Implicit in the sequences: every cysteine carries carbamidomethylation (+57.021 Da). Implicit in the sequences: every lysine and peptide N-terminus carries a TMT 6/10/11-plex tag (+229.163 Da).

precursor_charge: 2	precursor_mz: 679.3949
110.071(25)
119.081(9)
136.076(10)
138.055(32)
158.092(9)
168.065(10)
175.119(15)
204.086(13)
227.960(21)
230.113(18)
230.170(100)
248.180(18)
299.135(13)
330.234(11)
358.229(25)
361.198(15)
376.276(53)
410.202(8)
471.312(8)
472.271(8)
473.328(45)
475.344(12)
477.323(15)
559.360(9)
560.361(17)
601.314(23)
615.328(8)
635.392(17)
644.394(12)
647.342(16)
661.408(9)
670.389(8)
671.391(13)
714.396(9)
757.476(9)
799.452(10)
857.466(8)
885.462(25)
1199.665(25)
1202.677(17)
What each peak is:
cleaved tag 230.17
a1 330.23
b1 358.23
y1 376.28
b2 472.27
y2 473.33
b3 601.31
y4 644.39
prec-H2O²⁺ 670.39
b4 714.40
y5 757.48
a6 857.47
b6 885.46
Suggested sequence: QNELGNPK
Certainty: secure, 99%
Mods: only the fixed ones | Molecular formula: C53[13C]8H102N14[15N]2O18 | Intensity explained: 46% | Cleavages seen: 6 of 7 | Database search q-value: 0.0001 | Protein's organism: Drosophila melanogaster | Measured neutral mass: 1356.775 Da | Order taken from the database: G5-N6

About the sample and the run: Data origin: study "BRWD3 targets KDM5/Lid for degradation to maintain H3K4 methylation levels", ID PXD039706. Taxonomy: Drosophila melanogaster. Recorded for this sample: material: embryos; time: 18-24 h after egg laying; extract: anti-HA immunoprecipitation; mixed conditions: BRWD3-HA IP and Oregon-R control IP, 3 replicates each. Proteolytic enzyme: trypsin. Spectra were recorded on Orbitrap Fusion using HCD fragmentation.